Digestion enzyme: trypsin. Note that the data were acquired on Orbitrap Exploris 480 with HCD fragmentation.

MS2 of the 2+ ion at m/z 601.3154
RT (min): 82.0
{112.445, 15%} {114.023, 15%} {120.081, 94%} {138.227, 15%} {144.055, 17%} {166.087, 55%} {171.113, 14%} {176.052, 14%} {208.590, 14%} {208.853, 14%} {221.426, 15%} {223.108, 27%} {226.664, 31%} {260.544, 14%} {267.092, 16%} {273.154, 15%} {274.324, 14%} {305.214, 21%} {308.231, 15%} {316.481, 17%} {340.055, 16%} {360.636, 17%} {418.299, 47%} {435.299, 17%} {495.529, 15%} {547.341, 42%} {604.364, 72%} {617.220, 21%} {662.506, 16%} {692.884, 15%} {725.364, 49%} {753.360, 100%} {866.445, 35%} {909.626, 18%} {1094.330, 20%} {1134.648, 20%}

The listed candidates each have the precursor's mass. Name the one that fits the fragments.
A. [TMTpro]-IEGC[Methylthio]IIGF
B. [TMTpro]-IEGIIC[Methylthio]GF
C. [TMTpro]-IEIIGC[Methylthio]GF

Answer: A, [TMTpro]-IEGC[Methylthio]IIGF. Series b and y, matched ions: 7 for A, 5 for B and 4 for C.

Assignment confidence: secure
Peak annotations:
753.360	b(4)
120.081	Imm-F
604.364	b(3)
166.087	y(1)
725.364	a(4)
418.299	b(1)
547.341	b(2)
866.445	b(5)
223.108	y(2)
305.214	whole tag
171.113	int(IG)